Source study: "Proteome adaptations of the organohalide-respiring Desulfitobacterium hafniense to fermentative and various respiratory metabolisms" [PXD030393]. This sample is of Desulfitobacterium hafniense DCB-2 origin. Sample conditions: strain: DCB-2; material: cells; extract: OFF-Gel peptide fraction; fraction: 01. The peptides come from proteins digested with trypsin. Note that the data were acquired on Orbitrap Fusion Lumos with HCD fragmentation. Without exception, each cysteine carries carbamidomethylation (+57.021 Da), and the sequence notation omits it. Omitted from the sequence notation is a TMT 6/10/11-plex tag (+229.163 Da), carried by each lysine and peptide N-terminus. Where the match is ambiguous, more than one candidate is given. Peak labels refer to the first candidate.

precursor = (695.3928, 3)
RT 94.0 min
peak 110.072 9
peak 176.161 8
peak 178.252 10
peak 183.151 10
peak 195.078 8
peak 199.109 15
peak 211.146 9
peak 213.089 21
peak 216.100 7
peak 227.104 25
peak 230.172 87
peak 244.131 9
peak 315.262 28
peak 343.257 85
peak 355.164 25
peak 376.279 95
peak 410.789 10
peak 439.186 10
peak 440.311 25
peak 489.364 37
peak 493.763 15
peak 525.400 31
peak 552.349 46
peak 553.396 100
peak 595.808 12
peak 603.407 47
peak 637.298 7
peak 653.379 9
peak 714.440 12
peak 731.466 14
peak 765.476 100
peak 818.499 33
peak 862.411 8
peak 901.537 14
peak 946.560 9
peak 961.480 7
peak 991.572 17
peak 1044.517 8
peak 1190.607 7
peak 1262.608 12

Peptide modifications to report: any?
Yes. Modification entry: oxidation on M9.

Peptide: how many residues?
14 residues.

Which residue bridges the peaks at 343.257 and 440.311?
Between the peaks lies a gap of 97.054, matching proline (P), for which the residue mass is 97.053.

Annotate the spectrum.
376.279 is y1+ | 489.364 is y2+ | 603.407 is y3+ | 731.466 is y4+ | 818.499 is y5+ | 343.257 is b1+ | 440.311 is b2+ | 553.396 is b3+ | 765.476 is b5+ | 991.572 is b7+ | 714.440 is y4-NH3+ | 901.537 is y6-CH4SO+ | 315.262 is a1+ | 525.400 is a3+ | 183.151 is internal PI-CO | 199.109 is internal PE-CO | 211.146 is internal PI | 213.089 is internal PD | 216.100 is internal SQ | 227.104 is internal PE | 355.164 is internal PEQ | 439.186 is internal PDPE | 230.172 is intact tag

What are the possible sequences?
  LPIPDPEQM[+15.9949]SQNIK 0.99

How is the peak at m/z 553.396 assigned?
m/z 553.396 = b3+; the first 3 residues (LPI), charge 1+.